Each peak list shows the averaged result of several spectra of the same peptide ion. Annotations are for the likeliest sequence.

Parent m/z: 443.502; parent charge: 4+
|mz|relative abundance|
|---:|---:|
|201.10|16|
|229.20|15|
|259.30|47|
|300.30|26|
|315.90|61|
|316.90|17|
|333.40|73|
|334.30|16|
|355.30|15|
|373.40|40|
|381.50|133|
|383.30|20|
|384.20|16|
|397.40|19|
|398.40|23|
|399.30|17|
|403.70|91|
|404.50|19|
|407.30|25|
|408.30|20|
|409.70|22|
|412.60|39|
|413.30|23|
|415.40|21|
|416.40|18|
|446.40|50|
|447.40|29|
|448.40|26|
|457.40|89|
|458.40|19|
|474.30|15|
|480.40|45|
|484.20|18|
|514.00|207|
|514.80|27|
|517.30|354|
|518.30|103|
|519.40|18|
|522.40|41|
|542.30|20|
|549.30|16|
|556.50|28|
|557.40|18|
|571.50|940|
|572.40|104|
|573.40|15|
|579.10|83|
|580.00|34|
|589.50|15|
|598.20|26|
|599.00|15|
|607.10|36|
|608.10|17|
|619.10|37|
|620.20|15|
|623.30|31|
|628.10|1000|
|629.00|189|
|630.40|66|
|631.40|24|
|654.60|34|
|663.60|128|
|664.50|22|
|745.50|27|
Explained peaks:
381.50: b10 3+
446.40: y3
457.40: b8 2+
514.00: b9 2+
517.30: y4
518.30: y4 iso1
571.50: b10 2+
628.10: b11 2+
630.40: y5
631.40: y5 iso1
663.60: b12 2+
745.50: y6
Interpretation: AERERGITIDIALWK, very strong, 99%
Chemical formula: C79H131N23O23
Cleavages seen: 5 of 14

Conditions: This one is from Schizosaccharomyces pombe. Ions fragmented via CID. The fragment scans are low resolution (about ±0.5 m/z).